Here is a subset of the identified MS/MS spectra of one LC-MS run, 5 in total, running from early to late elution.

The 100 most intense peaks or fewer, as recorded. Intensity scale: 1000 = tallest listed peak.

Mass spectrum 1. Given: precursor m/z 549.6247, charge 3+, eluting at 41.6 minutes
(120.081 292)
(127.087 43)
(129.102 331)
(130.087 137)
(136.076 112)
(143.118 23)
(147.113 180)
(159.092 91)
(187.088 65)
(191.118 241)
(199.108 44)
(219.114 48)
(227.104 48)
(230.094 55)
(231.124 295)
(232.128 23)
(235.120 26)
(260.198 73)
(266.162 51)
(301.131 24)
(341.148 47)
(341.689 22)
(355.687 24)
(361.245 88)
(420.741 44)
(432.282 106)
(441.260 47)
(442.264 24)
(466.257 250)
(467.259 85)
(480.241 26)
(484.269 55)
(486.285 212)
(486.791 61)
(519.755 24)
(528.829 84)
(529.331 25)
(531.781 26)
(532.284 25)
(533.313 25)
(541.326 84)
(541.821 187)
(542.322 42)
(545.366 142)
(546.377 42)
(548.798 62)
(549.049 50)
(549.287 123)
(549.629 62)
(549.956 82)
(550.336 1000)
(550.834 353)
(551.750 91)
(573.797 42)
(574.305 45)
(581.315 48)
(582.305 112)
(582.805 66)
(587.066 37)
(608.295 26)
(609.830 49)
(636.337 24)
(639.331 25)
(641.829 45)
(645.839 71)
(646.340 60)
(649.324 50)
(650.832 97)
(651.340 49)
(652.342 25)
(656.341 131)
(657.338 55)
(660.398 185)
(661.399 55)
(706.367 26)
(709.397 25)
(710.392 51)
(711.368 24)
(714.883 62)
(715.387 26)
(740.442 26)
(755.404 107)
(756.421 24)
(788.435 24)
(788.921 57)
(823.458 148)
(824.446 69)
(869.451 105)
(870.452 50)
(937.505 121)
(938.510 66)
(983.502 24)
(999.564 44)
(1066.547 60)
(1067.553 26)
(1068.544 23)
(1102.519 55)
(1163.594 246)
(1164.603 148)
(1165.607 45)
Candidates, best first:
1. AFKHPENYDLATLK, probability 99%
Precursor mass error: +3.6 ppm
From protein: General transcription factor II-I (GTF2I, P78347)
Position in protein: 158-171
Protein's organism: Homo sapiens
Observed mass: 1645.852 Da
Fragment assignments:
129.102 → y1-18
120.081 → imm(F)
466.257 → b4-18
1163.594 → y10
191.118 → a2
660.398 → y6
147.113 → y1
823.458 → y7
1164.603 → y10 isotope
545.366 → y5
130.087 → y1-17
937.505 → y8
136.076 → imm(Y)
582.305 → y10^2+
432.282 → y4
650.832 → y11^2+
551.750 → b9^2+
361.245 → y3
467.259 → b4-18 isotope
260.198 → y2
938.510 → y8 isotope
582.805 → y10^2+ isotope
714.883 → y12^2+
1066.547 → y9
1102.519 → b9
484.269 → b4
661.399 → y6 isotope
266.162 → int. KH
651.340 → y11^2+ isotope
581.315 → b5
227.104 → int. PE
219.114 → b2
341.148 → int. PEN
641.829 → y11-18^2+
1165.607 → y10 2nd isotope
199.108 → int. PE-28
573.797 → y10-17^2+
706.367 → y12-17^2+
608.295 → b10^2+
1067.553 → y9 isotope
235.120 → int. HP
715.387 → y12^2+ isotope
355.687 → b6^2+

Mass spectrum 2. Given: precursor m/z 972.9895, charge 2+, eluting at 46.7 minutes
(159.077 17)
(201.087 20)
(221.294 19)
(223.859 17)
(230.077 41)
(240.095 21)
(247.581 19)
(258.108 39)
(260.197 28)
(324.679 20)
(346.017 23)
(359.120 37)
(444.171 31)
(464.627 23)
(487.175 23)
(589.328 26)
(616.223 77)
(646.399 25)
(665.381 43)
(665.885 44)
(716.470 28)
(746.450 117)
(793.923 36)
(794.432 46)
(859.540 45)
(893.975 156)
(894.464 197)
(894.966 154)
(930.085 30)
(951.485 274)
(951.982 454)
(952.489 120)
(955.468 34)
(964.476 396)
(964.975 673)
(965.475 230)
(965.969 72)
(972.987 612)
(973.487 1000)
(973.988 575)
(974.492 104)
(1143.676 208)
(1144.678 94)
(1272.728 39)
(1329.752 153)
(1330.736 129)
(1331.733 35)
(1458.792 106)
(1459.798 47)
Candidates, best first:
1. [+43.0058]-DAEQEGEGGGIITRQTLK, probability 99%
Precursor mass error: +4.9 ppm
Observed mass: 1943.964 Da
Fragment assignments:
973.487 → precursor^2+ isotope
964.975 → precursor-17^2+ isotope
972.987 → precursor^2+
973.988 → precursor^2+ 2nd isotope
964.476 → precursor-17^2+
965.475 → precursor-17^2+ 2nd isotope
1143.676 → y11
893.975 → y17^2+
1329.752 → y13
746.450 → y6
1458.792 → y14
974.492 → precursor^2+ 3rd isotope
1144.678 → y11 isotope
616.223 → b5
965.969 → precursor-17^2+ 3rd isotope
1459.798 → y14 isotope
794.432 → y15^2+ isotope
859.540 → y7
665.885 → y13^2+ isotope
665.381 → y13^2+
230.077 → b2
258.108 → int. EQ
1272.728 → y12
359.120 → b3
793.923 → y15^2+
444.171 → int. EQEG
260.197 → y2
487.175 → b4
201.087 → int. AE

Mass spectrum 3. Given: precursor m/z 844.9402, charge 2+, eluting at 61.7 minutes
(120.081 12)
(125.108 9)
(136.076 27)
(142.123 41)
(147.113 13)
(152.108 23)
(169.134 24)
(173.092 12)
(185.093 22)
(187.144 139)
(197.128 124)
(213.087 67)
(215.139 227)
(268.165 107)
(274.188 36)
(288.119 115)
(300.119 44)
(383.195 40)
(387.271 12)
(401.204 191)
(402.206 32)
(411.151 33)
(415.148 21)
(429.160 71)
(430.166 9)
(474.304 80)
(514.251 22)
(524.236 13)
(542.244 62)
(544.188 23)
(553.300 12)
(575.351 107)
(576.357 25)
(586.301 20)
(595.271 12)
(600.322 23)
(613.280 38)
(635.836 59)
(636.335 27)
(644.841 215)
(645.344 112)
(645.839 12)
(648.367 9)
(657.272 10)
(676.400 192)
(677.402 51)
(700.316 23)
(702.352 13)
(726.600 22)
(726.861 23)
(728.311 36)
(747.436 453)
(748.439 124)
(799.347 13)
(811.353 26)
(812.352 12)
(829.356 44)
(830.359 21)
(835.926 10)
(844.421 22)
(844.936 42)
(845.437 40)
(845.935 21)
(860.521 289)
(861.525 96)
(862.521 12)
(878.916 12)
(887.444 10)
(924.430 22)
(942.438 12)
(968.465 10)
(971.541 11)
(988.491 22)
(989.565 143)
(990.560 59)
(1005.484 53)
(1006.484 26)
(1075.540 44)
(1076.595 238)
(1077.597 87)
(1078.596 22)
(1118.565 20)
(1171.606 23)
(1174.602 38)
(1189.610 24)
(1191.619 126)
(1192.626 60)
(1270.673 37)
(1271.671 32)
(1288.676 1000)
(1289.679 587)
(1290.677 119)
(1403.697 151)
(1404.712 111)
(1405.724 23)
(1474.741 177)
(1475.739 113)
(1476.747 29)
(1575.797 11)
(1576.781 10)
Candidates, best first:
1. LTADPDSEIATTSLRV, probability 99%
Precursor mass error: +1.8 ppm
Observed mass: 1687.866 Da
Fragment assignments:
1288.676 → y12
1289.679 → y12 isotope
747.436 → y7
860.521 → y8
1076.595 → y10
215.139 → b2
644.841 → y12^2+
676.400 → y6
401.204 → b4
1474.741 → y14
1403.697 → y13
989.565 → y9
187.144 → a2
1191.619 → y11
748.439 → y7 isotope
197.128 → b2-18
1290.677 → y12 2nd isotope
288.119 → int. TAD
1475.739 → y14 isotope
645.344 → y12^2+ isotope
1404.712 → y13 isotope
575.351 → y5
268.165 → b3-18
861.525 → y8 isotope
1077.597 → y10 isotope
474.304 → y4
429.160 → int. PDSE
213.087 → int. DP
542.244 → int. PDSEI
1192.626 → y11 isotope
635.836 → y12-18^2+
990.560 → y9 isotope
677.402 → y6 isotope
829.356 → b8
300.119 → int. PDS
844.936 → precursor^2+
845.437 → precursor^2+ isotope
383.195 → b4-18
1174.602 → y11-17
613.280 → b6
1270.673 → y12-18
274.188 → y2
1271.671 → y12-18 isotope
402.206 → b4 isotope
1476.747 → y14 2nd isotope
636.335 → y12-18^2+ isotope
811.353 → b8-18
576.357 → y5 isotope
700.316 → b7
1405.724 → y13 2nd isotope
185.093 → int. DP-28
1078.596 → y10 2nd isotope
924.430 → b9-18
830.359 → b8 isotope
415.148 → int. DPDS
845.935 → precursor^2+ 2nd isotope
702.352 → y13^2+
812.352 → b8-18 isotope
862.521 → y8 2nd isotope
173.092 → int. TA
387.271 → y3
595.271 → b6-18
942.438 → b9
1575.797 → y15
835.926 → precursor-18^2+
430.166 → int. PDSE isotope

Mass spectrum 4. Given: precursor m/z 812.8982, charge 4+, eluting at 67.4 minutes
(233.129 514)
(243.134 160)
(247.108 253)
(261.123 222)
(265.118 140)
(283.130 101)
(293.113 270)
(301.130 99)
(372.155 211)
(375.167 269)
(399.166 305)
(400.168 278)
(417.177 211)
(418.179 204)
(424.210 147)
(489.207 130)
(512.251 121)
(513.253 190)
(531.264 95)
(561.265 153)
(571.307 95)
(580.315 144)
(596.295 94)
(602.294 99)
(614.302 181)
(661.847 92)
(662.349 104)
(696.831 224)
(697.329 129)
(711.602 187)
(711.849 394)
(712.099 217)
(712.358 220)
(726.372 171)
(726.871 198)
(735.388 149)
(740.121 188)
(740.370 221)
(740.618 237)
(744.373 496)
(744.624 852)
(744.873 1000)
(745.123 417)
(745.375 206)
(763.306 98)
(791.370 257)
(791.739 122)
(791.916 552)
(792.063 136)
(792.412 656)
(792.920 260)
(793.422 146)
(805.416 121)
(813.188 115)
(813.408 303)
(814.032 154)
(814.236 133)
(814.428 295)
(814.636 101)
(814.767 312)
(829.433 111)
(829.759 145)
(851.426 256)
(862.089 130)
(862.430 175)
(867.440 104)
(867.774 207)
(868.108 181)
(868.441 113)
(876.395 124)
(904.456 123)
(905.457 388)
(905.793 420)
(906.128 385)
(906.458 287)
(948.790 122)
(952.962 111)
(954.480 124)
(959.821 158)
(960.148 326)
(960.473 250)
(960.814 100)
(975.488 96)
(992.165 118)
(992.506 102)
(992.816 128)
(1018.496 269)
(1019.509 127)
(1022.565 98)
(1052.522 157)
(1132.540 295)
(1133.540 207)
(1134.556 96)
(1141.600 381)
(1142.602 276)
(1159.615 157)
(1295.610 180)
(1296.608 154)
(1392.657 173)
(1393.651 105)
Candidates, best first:
1. [-17.0265]-QYPYNNLYLERGGDPSKEPERVVHYEI, probability 90%
Precursor mass error: +1.9 ppm
From protein: NADH dehydrogenase [ubiquinone] 1 beta subcomplex subunit 8, mitochondrial (NDUFB8, O95169)
Position in protein: 160-186
Protein's organism: Homo sapiens
Observed mass: 3247.564 Da
Fragment assignments:
744.873 → y25^4+ 2nd isotope
744.624 → y25^4+ isotope
792.412 → y13^2+ isotope
791.916 → y13^2+
744.373 → y25^4+
905.793 → y23^3+ isotope
745.123 → y25^4+ 3rd isotope
905.457 → y23^3+
906.128 → y23^3+ 2nd isotope
1141.600 → y9
960.148 → y24^3+ isotope
906.458 → y23^3+ 3rd isotope
1142.602 → y9 isotope
792.920 → y13^2+ 2nd isotope
247.108 → a2
372.155 → b3
867.774 → y22^3+ isotope
868.108 → y22^3+ 2nd isotope
243.134 → y2-18
959.821 → y24^3+
561.265 → y4
424.210 → y3
793.422 → y13^2+ 3rd isotope
876.395 → b7
791.739 → y20^3+
992.165 → y25^3+
868.441 → y22^3+ 3rd isotope
829.433 → y21^3+
867.440 → y22^3+
992.506 → y25^3+ isotope
763.306 → b6
975.488 → y17-18^2+
571.307 → y9^2+

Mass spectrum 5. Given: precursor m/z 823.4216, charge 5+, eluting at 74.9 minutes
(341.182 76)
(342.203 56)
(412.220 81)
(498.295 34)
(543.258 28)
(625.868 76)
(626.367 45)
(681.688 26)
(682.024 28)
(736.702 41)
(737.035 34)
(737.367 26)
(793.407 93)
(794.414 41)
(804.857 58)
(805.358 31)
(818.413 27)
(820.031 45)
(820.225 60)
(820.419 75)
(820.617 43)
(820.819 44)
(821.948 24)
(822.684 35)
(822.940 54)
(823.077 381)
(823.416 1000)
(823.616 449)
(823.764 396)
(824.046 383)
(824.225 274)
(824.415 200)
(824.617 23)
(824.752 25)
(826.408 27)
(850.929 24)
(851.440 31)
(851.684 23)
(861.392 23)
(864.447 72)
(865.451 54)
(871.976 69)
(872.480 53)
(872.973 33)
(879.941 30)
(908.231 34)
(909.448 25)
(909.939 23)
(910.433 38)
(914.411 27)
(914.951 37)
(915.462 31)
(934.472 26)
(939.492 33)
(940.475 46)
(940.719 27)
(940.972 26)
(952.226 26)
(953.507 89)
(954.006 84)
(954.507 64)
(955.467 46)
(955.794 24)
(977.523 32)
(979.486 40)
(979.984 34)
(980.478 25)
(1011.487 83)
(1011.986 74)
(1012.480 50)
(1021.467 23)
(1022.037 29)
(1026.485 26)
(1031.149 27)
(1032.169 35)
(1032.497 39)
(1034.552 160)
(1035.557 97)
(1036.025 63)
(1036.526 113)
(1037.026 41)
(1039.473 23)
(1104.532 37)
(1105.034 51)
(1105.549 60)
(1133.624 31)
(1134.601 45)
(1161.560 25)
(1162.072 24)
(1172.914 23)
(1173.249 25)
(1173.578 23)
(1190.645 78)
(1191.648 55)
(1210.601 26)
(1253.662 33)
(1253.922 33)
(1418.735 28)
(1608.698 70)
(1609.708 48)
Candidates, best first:
1. KNIEIDSPYEISRAPDELHYTYLDTFGRPVIVAYK, probability 90%
Precursor mass error: -4.3 ppm
From protein: Dolichyl-diphosphooligosaccharide--protein glycosyltransferase subunit 1 (RPN1, P04843)
Position in protein: 379-413
Protein's organism: Homo sapiens
Observed mass: 4112.072 Da
Fragment assignments:
1036.526 → b18^2+ isotope
953.507 → y16^2+
954.006 → y16^2+ isotope
625.868 → y11^2+
820.419 → precursor-17^5+ 2nd isotope
871.976 → y15^2+
954.507 → y16^2+ 2nd isotope
1036.025 → b18^2+
820.225 → precursor-17^5+ isotope
872.480 → y15^2+ isotope
1105.034 → b19^2+ isotope
626.367 → y11^2+ isotope
1134.601 → y19-17^2+
820.031 → precursor-17^5+
820.617 → precursor-17^5+ 3rd isotope
736.702 → b19^3+
1037.026 → b18^2+ 2nd isotope
979.486 → b17^2+
914.951 → b16^2+
1104.532 → b19^2+
979.984 → b17^2+ isotope
737.035 → b19^3+ isotope
1022.037 → y17^2+
682.024 → y17^3+ isotope
681.688 → y17^3+
737.367 → b19^3+ 2nd isotope
980.478 → b17^2+ 2nd isotope

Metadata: Sample from Homo sapiens. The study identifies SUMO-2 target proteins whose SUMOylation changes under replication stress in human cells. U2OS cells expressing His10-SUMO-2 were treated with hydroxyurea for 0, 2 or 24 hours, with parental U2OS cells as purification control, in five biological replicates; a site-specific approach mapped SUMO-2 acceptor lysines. Fragmentation type: HCD.